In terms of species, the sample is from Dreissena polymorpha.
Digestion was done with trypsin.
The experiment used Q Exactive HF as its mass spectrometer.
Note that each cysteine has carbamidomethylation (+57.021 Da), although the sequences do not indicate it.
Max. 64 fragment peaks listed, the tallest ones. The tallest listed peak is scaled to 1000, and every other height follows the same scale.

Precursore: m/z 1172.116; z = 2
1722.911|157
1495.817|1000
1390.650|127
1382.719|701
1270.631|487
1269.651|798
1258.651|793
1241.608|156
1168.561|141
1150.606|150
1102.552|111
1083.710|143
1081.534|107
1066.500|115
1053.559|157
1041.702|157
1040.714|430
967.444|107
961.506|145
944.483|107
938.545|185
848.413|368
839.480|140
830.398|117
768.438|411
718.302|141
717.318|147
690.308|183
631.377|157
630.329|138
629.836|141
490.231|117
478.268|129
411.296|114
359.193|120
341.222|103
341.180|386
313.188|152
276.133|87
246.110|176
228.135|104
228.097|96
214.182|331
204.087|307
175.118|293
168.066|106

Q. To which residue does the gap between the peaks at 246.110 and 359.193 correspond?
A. Gap of 113.083 observed, consistent with residue mass 113.084 for leucine or isoleucine (L/I).

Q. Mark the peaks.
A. 631.377 is y6 | 768.438 is y7 | 839.480 is y8 | 938.545 is y9 | 1053.559 is y10 | 1269.651 is y12 | 1382.719 is y13 | 1495.817 is y14 | 1722.911 is y16 | 246.110 is b3 | 359.193 is b4 | 848.413 is b8 | 961.506 is b9 | 1150.606 is y11-H2O | 228.097 is b3-H2O | 341.180 is b4-H2O | 717.318 is b7-H2O | 718.302 is b7-NH3 | 830.398 is b8-H2O | 944.483 is b9-NH3 | 228.135 is internal NI | 490.231 is internal IFDN

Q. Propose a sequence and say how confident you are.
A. SGTIFDNILITDDVAHAEKVGK (0.99)

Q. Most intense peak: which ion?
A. Identity of m/z 1495.817: y14 - the last 14 residues (LITDDVAHAEKVGK), charge 1+.

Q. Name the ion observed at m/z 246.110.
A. It is b3 at m/z 246.110: the first 3 residues (SGT), charge 1+.

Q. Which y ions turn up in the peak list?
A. y6, y7, y8, y9, y10, y12, y13, y14 and y16.